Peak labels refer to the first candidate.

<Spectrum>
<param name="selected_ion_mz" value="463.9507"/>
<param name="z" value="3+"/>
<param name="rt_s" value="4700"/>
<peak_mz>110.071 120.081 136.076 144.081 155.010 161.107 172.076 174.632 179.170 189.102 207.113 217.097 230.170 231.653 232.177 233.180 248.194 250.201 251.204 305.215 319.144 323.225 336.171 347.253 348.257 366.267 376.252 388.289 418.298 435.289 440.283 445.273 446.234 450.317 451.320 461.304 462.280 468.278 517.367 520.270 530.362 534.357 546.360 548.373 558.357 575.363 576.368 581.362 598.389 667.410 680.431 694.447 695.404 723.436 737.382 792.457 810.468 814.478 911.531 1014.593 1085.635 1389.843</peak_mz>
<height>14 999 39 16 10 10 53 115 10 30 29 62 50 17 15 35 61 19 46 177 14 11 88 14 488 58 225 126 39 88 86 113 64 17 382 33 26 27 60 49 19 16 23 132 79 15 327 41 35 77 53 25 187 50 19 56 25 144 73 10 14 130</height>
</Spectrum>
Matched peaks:
mz,ion
120.081,imm F
189.102,FS(-h2o)-CO internal
217.097,FS(-h2o) internal
305.215,cleaved tag
348.257,a1
376.252,b1
435.289,a2
445.273,b2-H2O
451.320,y1
548.373,a3
558.357,b3-H2O
576.368,b3
581.362,y2-NH3
598.389,y2
667.410,y3
723.436,b4
792.457,b5
814.478,y4
1014.593,y6
1389.843,precursor
Putative peptide: (tmtpro)-ASLFS(-h2o)FK(tmtpro)
Probability correct: 90%
Modifications: a TMTpro tag on the N-terminus, dehydration on S5 and a TMTpro tag on K7
Error: -0.8 ppm
Explained intensity: 68%

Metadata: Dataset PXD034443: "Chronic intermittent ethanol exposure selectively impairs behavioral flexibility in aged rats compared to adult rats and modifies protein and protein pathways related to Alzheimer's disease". The sample material stems from Rattus norvegicus. Conditions of this sample: material: hippocampus; time: aged (70 weeks old at start); tmt mix: ethanol gavage and water gavage rats; fraction: 1. For digestion, trypsin was used. Recorded on Q Exactive HF.